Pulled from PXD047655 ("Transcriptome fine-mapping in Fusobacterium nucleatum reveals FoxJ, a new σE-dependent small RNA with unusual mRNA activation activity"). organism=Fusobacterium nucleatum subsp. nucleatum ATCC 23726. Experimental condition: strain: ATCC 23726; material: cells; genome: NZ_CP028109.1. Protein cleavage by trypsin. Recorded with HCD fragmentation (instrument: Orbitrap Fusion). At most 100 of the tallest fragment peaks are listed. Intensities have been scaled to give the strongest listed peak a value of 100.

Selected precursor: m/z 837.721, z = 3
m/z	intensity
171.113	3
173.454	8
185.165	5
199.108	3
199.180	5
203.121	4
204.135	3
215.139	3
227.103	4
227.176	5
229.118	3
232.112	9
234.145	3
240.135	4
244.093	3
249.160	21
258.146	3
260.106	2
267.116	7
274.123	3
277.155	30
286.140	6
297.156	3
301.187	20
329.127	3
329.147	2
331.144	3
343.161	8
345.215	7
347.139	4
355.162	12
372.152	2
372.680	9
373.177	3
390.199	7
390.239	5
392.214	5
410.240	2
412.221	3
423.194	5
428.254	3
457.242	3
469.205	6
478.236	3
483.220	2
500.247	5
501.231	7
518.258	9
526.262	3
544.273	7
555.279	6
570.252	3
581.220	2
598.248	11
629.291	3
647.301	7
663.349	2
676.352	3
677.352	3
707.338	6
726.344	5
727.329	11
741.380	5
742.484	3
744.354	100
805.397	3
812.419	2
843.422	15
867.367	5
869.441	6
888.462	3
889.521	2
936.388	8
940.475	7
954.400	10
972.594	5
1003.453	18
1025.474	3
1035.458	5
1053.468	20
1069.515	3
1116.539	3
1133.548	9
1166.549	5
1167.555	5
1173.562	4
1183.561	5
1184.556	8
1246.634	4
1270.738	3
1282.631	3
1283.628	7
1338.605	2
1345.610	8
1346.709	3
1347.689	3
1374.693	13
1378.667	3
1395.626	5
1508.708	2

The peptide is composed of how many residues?
22 residues in total.

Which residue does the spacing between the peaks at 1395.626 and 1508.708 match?
The gap is 113.082, which matches leucine or isoleucine (L/I), residue mass 113.084.

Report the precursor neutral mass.
2510.141 Da [(m/z − 1.00728) × 3].

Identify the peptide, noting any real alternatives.
KQEASYC[Carbamidomethyl]SVLGDGLC[Carbamidomethyl]VPEQNEK, 99%

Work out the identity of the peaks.
171.113 -> int. LG, 199.108 -> int. PE-28, 227.103 -> int. PE, 232.112 -> int. C[Carbamidomethyl]V-28, 240.135 -> b(2)-17, 244.093 -> int. NE, 258.146 -> y(2)-18, 260.106 -> int. C[Carbamidomethyl]V, 274.123 -> int. LC[Carbamidomethyl], 286.140 -> int. LGD, 329.127 -> int. C[Carbamidomethyl]SV-18, 329.147 -> int. QEA, 331.144 -> int. GLC[Carbamidomethyl], 343.161 -> int. LGDG, 347.139 -> int. C[Carbamidomethyl]SV, 355.162 -> int. PEQ, 372.152 -> int. EQN, 372.680 -> y(6)^2, 373.177 -> y(3)-17, 390.199 -> y(3), 457.242 -> b(4), 469.205 -> int. PEQN, 500.247 -> y(4)-18, 501.231 -> y(4)-17, 518.258 -> y(4), 526.262 -> b(5)-18, 544.273 -> b(5), 598.248 -> int. PEQNE, 629.291 -> y(5)-18, 647.301 -> y(5), 707.338 -> b(6), 726.344 -> y(6)-18, 727.329 -> y(6)-17, 744.354 -> y(6), 843.422 -> y(7), 867.367 -> b(7), 936.388 -> b(8)-18, 954.400 -> b(8), 1003.453 -> y(8), 1025.474 -> a(9), 1035.458 -> b(9)-18, 1053.468 -> b(9), 1116.539 -> y(9), 1166.549 -> b(10), 1167.555 -> b(10) iso1, 1173.562 -> y(10), 1338.605 -> b(12), 1345.610 -> y(12), 1395.626 -> b(13), 1508.708 -> b(14)

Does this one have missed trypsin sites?
1 in total, after K1.

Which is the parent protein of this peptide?
Ion-translocating oxidoreductase complex subunit B (rnfB, D5RF75), residues 350 to 371.

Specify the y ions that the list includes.
y3, y4, y5, y6, y7, y8, y9, y10 and y12.